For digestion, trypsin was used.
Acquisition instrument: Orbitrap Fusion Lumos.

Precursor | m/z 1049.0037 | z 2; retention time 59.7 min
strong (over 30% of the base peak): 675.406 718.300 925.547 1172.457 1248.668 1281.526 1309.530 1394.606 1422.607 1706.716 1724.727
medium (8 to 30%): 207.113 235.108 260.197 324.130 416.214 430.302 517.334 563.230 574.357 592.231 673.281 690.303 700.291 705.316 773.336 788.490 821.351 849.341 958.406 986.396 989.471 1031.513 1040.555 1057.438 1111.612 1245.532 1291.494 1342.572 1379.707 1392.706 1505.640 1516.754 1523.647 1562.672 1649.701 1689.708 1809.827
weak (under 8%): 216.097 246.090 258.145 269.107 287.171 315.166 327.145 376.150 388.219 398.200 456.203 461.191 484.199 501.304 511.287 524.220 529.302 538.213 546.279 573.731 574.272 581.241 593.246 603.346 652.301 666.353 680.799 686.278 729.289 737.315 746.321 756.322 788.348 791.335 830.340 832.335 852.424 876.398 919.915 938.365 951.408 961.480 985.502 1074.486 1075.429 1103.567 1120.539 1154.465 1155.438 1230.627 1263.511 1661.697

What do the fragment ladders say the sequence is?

The precursor has m/z 1049.0037 and charge 2+, which gives a neutral mass of 2095.993 Da.

From the C-terminus, the y series, with water plus one proton (19.018) as its origin:
y2 260.197: +241.179 = a gap (could be K + L/I, in either order)
y4 430.302: +170.105 = a gap (could be A + V, or G + L/I, in either order)
y5 517.334: +87.032 = S
y6 574.357: +57.023 = G
y7 675.406: +101.049 = T
y8 788.490: +113.084 = L/I
y9 925.547: +137.057 = H
y? 1111.612: +186.065 = a gap (could be W, or A + D, or E + G, in either order)
y? 1248.668: +137.056 = H
y? 1379.707: +131.039 = M
y? 1516.754: +137.047 = H
Gap from the last y ion to MH+: 580.25 = an unresolved gap

Reading from the N-terminal end, the b series starts at a proton (1.007):
b2 235.108: +234.101 = a gap (could be A + Y, or F + S, or H + P, in either order)
b? 581.241: +346.133 = an unresolved gap
b? 718.300: +137.059 = H
b? 849.341: +131.041 = M
b? 986.396: +137.055 = H
b? 1057.438: +71.042 = A
b? 1172.457: +115.019 = D
b? 1309.530: +137.073 = H
b? 1422.607: +113.077 = L/I
b? 1523.647: +101.040 = T
b? 1724.727: +201.080 = a gap (could be N + S, in either order)
Interval from the last b ion to the full peptide (MH+ less H2O): 354.26 = an unresolved gap

Across the two ladders, b 1724.727 to the complement of y 430.302: 57.02 = G
Across the two ladders, b 1724.727 to the complement of y 260.197: 113.08 = L/I

Reading, N- to C-terminus: [gap 234.101][gap 346.133]HMHADHLTGSGL[gap 241.179] (unresolved stretches are given as masses). Any L could be I.

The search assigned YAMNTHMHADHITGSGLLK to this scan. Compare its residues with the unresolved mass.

234.101: YA, 234.100 by calculation
346.133: MNT, 346.131 by calculation
241.179: LK, 241.179 by calculation
The whole peptide comes to 2095.993 Da, against 2095.993 measured.

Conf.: 0.99
Peaks accounted for: 207.113 a(2), 216.097 int NT, 235.108 b(2), 246.090 int MN, 258.145 int SGL, 260.197 y(2), 269.107 int HM, 315.166 int GSGL, 324.130 int HAD, 430.302 y(4), 461.191 int HADH, 484.199 int MNTH, 517.334 y(5), 563.230 b(5)-H2O, 574.357 y(6), 581.241 b(5), 675.406 y(7), 690.303 a(6), 700.291 b(6)-H2O, 718.300 b(6), 788.490 y(8), 849.341 b(7), 925.547 y(9), 958.406 a(8), 986.396 b(8), 1057.438 b(9), 1111.612 y(11), 1154.465 b(10)-H2O, 1155.438 b(10)-NH3, 1172.457 b(10), 1248.668 y(12), 1281.526 a(11), 1291.494 b(11)-H2O, 1309.530 b(11), 1379.707 y(13), 1394.606 a(12), 1422.607 b(12), 1505.640 b(13)-H2O, 1516.754 y(14), 1523.647 b(13), 1562.672 b(14)-H2O, 1649.701 b(15)-H2O, 1706.716 b(16)-H2O, 1724.727 b(16)